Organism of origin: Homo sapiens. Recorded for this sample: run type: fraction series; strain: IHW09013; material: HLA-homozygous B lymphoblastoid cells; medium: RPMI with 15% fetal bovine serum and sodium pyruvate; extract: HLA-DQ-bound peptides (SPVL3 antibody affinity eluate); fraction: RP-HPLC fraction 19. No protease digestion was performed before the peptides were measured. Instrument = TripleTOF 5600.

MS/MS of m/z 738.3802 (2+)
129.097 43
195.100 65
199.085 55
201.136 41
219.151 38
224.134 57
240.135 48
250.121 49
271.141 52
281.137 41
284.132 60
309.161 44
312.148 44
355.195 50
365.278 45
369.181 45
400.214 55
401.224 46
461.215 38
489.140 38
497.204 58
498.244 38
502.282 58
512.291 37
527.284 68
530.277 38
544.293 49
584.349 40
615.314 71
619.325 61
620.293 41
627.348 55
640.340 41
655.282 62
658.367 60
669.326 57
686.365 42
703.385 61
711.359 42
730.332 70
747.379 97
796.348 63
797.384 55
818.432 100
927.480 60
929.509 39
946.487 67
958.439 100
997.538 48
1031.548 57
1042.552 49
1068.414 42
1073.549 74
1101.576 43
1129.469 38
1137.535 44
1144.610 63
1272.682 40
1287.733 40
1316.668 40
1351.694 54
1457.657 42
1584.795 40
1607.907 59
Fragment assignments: 747.379 y7; 818.432 y8; 946.487 y9; 530.277 b5; 658.367 b6; 1073.549 b10; 1144.610 b11; 1272.682 b12; 627.348 y6-NH3; 730.332 y7-NH3; 1042.552 y10-NH3; 312.148 b3-H2O; 512.291 b5-H2O; 640.340 b6-H2O; 711.359 b7-H2O; 271.141 internal AQA
Top hit: VTESLQACKLAQAN, 90%
PTMs: none; Precursor error: +0.6 ppm; Species: Homo sapiens; Neutral mass: 1474.746 Da